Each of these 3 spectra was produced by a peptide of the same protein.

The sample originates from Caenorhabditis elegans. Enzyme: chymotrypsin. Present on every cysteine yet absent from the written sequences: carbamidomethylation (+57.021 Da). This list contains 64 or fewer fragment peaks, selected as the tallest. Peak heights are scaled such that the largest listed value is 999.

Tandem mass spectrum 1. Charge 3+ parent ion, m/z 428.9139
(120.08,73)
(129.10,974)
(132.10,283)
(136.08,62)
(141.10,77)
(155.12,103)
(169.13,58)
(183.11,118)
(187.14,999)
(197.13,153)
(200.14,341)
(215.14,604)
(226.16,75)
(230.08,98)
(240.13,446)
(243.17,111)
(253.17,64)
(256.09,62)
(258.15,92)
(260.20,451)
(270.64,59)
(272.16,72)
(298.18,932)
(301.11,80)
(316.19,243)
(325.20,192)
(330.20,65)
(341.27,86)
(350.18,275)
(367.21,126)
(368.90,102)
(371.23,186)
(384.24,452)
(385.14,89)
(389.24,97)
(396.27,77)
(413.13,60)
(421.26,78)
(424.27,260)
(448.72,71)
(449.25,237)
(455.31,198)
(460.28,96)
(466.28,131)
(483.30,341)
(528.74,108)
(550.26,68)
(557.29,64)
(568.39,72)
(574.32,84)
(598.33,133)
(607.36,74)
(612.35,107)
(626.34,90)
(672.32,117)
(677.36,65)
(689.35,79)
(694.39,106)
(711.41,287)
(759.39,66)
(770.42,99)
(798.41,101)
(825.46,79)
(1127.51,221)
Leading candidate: NIRVIDNAEKL
How sure: 99%
Ion assignments:
mz,ion
132.10,y1
200.14,a2
243.17,y2-NH3
260.20,y2
301.11,internal-DNA
367.21,b3-NH3
371.23,y3-H2O
384.24,b3
389.24,y3
455.31,a4
460.28,y4
466.28,b4-NH3
483.30,b4
557.29,y5-NH3
574.32,y5
672.32,y6-NH3
689.35,y6
694.39,b6-NH3
711.41,b6
825.46,b7

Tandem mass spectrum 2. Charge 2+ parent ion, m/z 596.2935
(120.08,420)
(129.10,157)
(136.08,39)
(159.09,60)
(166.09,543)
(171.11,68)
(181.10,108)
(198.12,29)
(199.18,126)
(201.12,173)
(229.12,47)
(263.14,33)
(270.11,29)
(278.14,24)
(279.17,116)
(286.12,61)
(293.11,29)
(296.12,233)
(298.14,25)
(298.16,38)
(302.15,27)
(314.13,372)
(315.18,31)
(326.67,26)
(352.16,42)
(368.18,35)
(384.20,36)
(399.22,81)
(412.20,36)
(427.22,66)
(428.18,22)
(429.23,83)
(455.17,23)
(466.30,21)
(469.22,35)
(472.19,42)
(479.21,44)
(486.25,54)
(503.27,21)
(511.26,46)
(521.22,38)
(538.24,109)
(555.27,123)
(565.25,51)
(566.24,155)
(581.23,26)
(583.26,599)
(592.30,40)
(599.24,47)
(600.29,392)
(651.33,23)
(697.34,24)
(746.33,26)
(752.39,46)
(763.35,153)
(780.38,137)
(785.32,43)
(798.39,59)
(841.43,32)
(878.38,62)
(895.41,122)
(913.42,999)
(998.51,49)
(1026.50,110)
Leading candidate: KWNGNPTDIF
How sure: 99%
Ion assignments:
mz,ion
120.08,imm. F
159.09,imm. W
166.09,y1
201.12,internal-DI-CO
229.12,internal-DI
279.17,y2
286.12,internal-NGN
296.12,internal-PTD-H2O
298.16,b2-NH3
314.13,internal-PTD
315.18,b2
412.20,b3-NH3
427.22,internal-PTDI
428.18,internal-NPTD
429.23,b3
469.22,b4-NH3
472.19,internal-WNGN
486.25,b4
583.26,b5-NH3
592.30,y5
600.29,b5
697.34,b6
780.38,b7-H2O
798.39,b7
895.41,b8-H2O
913.42,b8
998.51,a9
1026.50,b9

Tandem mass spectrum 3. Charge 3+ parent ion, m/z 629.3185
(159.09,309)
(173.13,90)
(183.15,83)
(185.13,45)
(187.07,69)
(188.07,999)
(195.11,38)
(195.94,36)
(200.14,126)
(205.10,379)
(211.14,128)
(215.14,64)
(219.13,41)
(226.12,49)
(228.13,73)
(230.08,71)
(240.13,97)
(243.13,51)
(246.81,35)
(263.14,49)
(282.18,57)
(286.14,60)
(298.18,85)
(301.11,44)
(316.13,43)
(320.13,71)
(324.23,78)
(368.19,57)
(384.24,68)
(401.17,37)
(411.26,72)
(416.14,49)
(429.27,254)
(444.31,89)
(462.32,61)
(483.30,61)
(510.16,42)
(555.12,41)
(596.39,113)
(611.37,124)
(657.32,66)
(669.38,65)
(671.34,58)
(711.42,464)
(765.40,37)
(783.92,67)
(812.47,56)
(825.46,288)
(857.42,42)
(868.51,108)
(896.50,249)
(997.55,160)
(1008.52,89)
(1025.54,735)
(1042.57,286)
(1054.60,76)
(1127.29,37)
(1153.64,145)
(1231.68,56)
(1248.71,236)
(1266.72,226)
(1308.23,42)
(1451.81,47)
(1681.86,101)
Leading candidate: NIRVIDNAEKLANDDW
How sure: 99%
Ion assignments:
mz,ion
159.09,imm. W
185.13,internal-LA
200.14,a2
205.10,y1
228.13,b2
230.08,internal-DN
301.11,internal-DNA
320.13,y2
384.24,b3
416.14,internal-ANDD
483.30,b4
596.39,b5
669.38,b12^2
711.42,b6
783.92,b14^2
825.46,b7
868.51,a8
896.50,b8
997.55,a9
1008.52,b9-NH3
1025.54,b9
1153.64,b10
1248.71,b11-H2O
1266.72,b11
1451.81,b13
1681.86,b15

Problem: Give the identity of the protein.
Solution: Cell division cycle protein 73 (cdc-73, Q9N5U5).

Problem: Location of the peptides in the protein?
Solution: NIRVIDNAEKL (409-419), NIRVIDNAEKLANDDW (409-424), KWNGNPTDIF (443-452).

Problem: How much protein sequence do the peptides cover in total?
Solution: The covered part amounts to 26 of 517 residues (5%).